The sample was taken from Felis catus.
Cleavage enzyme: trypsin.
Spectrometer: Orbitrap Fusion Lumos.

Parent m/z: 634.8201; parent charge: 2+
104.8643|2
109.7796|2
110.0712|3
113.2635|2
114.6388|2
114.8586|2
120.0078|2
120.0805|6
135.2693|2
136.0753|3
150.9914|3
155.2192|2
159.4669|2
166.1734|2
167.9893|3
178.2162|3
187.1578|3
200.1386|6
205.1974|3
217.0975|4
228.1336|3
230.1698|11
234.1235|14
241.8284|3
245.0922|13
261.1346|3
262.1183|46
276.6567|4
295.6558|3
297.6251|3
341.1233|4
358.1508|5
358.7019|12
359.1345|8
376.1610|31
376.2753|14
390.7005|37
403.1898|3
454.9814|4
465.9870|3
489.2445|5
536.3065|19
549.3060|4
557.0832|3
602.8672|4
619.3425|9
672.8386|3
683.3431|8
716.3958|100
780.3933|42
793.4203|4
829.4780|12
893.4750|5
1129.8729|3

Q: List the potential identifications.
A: NFNLPM[Oxidation]C[Carbamidomethyl]K[TMT6plex]
Posterior probability: 99%

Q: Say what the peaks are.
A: y1 +K[TMT6plex] = 376.2753; y2 +C[Carbamidomethyl] = 536.3065; y3 +M[Oxidation] = 683.3431; y4 +P = 780.3933; y4^2 = 390.7005; y5 +L = 893.4750; b2 +NF = 262.1183; b3 +N = 376.1610; b4 +L = 489.2445; y3-CH4SO = 619.3425; y4-CH4SO = 716.3958; y4-CH4SO^2 = 358.7019; y5-CH4SO = 829.4780; b2-NH3 = 245.0922; b3-H2O = 358.1508; b3-NH3 = 359.1345; a2 = 234.1235; internal NL-CO = 200.1386; internal NL = 228.1336; immonium F = 120.0805; intact tag = 230.1698

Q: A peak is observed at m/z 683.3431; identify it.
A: m/z 683.3431 = y3; the last 3 residues (MCK), charge 1+.

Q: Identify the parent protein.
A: Succinyl-CoA:3-ketoacid-coenzyme A transferase (OXCT1, A0ABI7Z1F6), residues 229 to 236.

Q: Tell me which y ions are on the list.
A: y1, y2, y3, y4 and y5.